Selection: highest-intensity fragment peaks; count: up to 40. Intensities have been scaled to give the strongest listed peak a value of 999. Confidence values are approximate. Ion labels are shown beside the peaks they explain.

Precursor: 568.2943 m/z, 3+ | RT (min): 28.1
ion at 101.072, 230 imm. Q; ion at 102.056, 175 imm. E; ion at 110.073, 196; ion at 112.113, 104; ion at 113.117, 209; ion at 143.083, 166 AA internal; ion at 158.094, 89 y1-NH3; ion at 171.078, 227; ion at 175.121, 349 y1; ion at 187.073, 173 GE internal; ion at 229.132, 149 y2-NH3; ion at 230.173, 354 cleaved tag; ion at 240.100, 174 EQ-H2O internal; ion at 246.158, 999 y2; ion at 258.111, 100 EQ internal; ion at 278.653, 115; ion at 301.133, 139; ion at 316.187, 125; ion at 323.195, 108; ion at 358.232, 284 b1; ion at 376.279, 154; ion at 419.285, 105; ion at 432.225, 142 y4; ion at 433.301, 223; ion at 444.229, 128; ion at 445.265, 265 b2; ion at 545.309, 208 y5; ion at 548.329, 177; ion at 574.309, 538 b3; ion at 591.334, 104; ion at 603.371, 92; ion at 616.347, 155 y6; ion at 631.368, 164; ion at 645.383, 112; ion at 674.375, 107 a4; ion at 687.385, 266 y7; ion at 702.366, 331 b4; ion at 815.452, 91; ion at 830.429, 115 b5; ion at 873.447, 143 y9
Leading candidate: (+229.16)-QSEQQGEAALADAR
Confidence: confident
Mods: a TMT 6/10/11-plex tag on the N-terminus
Elemental formula: C66[13C]4H116N21[15N]O27
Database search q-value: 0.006
Observed mass: 1701.861 Da

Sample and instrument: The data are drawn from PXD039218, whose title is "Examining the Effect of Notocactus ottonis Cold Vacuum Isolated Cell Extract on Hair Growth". Topical application of a cactus (Notocactus ottonis) cell extract, minoxidil (positive control) or vehicle was tested for hair growth in mice. Back skin was sampled at 1, 2 and 3 weeks for TMT-based proteomics. Experimental condition: organism: Mus musculus; material: skin; treatment: vehicle (propylene glycol, ethanol, water); time: 1 week; fraction: 4. The digest was prepared with trypsin. Precursors were fragmented using HCD; instrument: Q Exactive.